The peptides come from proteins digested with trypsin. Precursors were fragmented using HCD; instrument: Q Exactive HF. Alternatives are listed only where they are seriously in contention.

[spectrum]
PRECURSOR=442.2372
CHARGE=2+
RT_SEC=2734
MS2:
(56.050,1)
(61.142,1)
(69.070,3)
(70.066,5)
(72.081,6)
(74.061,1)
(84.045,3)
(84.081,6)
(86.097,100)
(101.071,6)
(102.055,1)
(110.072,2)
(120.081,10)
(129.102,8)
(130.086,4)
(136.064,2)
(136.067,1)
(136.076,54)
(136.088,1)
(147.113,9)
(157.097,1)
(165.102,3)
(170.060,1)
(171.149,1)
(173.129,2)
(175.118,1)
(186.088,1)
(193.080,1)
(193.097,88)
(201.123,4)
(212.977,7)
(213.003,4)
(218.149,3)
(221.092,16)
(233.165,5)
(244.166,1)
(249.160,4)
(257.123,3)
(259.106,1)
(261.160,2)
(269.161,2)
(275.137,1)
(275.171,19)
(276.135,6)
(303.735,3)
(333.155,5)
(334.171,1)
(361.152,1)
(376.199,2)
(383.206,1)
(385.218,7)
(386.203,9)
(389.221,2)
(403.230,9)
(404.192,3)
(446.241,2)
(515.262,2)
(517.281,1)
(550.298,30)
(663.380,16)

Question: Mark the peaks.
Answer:
147.11	y1+ +K
218.15	y2+ +A
275.17	y3+ +G
403.23	y4+ +Q
550.30	y5+ +F
663.38	y6+ +I
221.09	b2+ +GY
129.10	y1-H2O+
130.09	y1-NH3+
201.12	y2-NH3+
385.22	y4-H2O+
386.20	y4-NH3+
193.10	a2+
186.09	internal QG
233.17	internal IF-CO
257.12	internal QGA
261.16	internal IF
276.14	internal FQ
333.16	internal FQG
389.22	internal IFQ
404.19	internal FQGA
446.24	internal IFQG
84.05	immonium Q-NH3
84.08	immonium K-NH3
86.10	immonium L/I
101.07	immonium Q
120.08	immonium F
136.08	immonium Y

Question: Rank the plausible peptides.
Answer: GYIFQGAK - confident

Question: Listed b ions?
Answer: b2.

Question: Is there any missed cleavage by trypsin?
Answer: Count: 0.

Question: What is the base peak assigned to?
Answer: The ion immonium L/I accounts for m/z 86.097: the immonium ion of leucine or isoleucine.